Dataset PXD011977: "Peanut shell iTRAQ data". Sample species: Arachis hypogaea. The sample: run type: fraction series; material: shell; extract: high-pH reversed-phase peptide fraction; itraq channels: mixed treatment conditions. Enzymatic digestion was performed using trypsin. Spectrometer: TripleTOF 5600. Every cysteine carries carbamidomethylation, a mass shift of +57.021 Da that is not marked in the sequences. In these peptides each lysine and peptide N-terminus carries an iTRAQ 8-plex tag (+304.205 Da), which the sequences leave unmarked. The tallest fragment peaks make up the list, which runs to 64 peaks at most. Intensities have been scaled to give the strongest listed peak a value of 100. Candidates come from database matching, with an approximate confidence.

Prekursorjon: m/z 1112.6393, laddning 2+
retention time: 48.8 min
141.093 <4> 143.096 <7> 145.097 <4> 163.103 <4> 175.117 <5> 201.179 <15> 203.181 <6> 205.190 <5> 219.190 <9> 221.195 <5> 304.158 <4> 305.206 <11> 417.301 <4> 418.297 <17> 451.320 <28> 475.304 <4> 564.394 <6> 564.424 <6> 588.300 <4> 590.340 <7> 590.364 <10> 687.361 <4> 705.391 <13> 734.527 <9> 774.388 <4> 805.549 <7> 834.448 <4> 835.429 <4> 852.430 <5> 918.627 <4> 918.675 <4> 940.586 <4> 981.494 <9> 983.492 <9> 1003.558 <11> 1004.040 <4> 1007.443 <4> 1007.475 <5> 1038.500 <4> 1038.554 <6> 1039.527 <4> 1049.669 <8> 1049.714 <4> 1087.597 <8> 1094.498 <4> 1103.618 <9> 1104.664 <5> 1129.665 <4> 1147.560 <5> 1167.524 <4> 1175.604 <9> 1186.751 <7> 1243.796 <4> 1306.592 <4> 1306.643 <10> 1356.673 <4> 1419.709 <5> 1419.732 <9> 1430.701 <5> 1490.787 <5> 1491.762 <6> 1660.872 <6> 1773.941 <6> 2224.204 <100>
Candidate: LGDDEFGHMLAGILK
Estimated probability: 99%
Modified residues: only the fixed ones
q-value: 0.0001
Ions assigned: y1 451.320; y2 564.394; y5 805.549; y6 918.627; y7 1049.669; y8 1186.751; b1 418.297; b3 590.340; b6 981.494; b7 1038.500; b9 1306.592; b10 1419.709; b12++ 774.388; b14 1773.941; b4-H2O 687.361; prec-H2O++ 1103.618